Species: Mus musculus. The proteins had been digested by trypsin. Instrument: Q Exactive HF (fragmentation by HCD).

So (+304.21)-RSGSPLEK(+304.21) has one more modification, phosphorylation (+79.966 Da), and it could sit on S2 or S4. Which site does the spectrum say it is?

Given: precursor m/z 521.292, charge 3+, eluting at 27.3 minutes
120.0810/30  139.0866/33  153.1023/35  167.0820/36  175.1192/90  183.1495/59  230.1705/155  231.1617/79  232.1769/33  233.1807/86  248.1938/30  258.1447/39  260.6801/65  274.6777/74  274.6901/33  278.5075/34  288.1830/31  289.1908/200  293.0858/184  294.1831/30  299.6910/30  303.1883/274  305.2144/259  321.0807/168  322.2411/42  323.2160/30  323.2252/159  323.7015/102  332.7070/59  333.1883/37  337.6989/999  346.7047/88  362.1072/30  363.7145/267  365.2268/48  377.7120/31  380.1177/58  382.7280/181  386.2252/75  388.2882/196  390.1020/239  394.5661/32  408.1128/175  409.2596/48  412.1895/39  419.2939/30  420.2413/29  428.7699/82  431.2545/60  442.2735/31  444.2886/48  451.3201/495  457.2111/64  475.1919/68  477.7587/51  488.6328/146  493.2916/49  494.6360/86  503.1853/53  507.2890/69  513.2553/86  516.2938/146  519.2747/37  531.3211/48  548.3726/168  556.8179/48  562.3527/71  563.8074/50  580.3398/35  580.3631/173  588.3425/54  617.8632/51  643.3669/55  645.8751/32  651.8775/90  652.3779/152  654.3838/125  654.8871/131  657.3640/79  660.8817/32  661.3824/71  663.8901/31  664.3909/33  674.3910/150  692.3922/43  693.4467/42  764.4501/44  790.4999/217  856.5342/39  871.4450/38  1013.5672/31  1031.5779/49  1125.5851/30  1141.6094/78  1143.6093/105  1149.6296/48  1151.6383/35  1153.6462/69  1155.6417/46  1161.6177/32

The observation of b2++ at 274.6777 and b3++ at 303.1883 is consistent with S4 and inconsistent with S2. The modification is on S4: (+304.21)-RSGS(+79.97)PLEK(+304.21).

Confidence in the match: almost certain
Explained peaks: {"b1++": 231.16, "b2++": 274.68, "b3-H2O++": 294.18, "b3++": 303.19, "whole tag": 305.21, "b4-H3PO4++": 337.70, "b5-H3PO4++": 386.23, "y1": 451.32, "parent-H3PO4+++": 488.63, "b7-H3PO4++": 507.29, "b2-NH3": 531.32, "y2-H2O": 562.35, "y2": 580.36, "b3-NH3": 588.34, "b4-H3PO4": 674.39, "y3": 693.45, "y4": 790.50, "b7-H3PO4": 1013.57}